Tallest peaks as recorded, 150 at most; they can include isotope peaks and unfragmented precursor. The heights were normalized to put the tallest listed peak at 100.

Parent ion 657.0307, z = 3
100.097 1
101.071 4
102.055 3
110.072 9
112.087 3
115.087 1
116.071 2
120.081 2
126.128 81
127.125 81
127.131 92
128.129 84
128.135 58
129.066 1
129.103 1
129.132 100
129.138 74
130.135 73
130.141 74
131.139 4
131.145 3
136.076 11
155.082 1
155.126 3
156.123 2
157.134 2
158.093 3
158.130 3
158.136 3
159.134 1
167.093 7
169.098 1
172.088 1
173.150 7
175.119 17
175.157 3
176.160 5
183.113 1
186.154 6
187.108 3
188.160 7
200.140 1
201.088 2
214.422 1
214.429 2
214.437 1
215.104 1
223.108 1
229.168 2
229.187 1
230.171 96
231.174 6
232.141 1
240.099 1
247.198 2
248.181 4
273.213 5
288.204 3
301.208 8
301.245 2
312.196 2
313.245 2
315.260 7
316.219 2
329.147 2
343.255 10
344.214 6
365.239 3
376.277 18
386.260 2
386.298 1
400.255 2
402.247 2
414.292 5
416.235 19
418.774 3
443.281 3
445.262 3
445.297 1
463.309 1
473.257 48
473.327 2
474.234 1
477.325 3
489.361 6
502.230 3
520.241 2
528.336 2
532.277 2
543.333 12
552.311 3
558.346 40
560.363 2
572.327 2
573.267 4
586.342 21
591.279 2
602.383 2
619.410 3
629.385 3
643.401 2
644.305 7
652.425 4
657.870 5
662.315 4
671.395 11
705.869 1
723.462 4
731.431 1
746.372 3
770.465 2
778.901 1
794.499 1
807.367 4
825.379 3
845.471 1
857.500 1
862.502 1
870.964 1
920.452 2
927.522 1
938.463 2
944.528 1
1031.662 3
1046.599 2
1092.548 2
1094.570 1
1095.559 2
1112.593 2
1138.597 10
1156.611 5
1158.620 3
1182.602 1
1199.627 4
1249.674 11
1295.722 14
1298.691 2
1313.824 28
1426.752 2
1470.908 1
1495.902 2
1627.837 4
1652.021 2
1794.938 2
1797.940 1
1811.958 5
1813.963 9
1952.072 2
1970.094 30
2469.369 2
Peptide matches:
#1 (tmt)-LAEQVSSYNESK(tmt)R, 0.99
Modifications: a TMT 6/10/11-plex tag on the N-terminus and a TMT 6/10/11-plex tag on K12 | Formula: C79[13C]8H143N21[15N]2O28 | Calculated mass: 1968.0682 Da | Protein match: GPALPP motifs-containing protein 1 (GPALPP1, Q8IXQ4) | Position in protein: 260-272 | Species: Homo sapiens | Measured neutral mass: 1968.070 Da
Ions assigned: 129.132 = tag reporter, 230.171 = whole tag, 127.131 = tag reporter, 128.129 = tag reporter, 127.125 = tag reporter, 126.128 = tag reporter, 129.138 = tag reporter, 130.141 = tag reporter, 130.135 = tag reporter, 128.135 = tag reporter, 175.119 = y1, 543.333 = b3, 671.395 = b4, 136.076 = immonium Y, 343.255 = b1, 315.260 = a1, 231.174 = whole tag isotope, 414.292 = b2, 101.071 = immonium Q, 1199.627 = y8, 131.139 = tag reporter, 619.410 = y3, 158.093 = y1-NH3, 131.145 = tag reporter, 102.055 = immonium E, 112.087 = immonium R-NH3, 770.465 = b5, 1298.691 = y9, 1112.593 = y7, 602.383 = y3-NH3, 1095.559 = y7-NH3, 643.401 = a4, 1426.752 = y10, 1182.602 = y8-NH3, 845.471 = y5-NH3, 944.528 = b7, 386.298 = a2, 857.500 = b6, 862.502 = y5, 731.431 = y4-NH3

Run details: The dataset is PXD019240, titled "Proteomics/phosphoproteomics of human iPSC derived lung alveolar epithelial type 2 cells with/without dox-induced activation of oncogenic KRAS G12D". In terms of species, the sample is from Homo sapiens. The sample: strain: iPSC line with NKX2-1 GFP and SFTPC tdTomato reporters; material: iPSC-derived alveolar epithelial type 2 cells; genotype: doxycycline-inducible KRAS G12D in AAVS1; extract: whole proteome; tmt mix: doxycycline vs vehicle. enzyme=trypsin. Mass spectrometer: Q Exactive HF-X. The software merged each recognised isotope cluster into one peak at charge 1.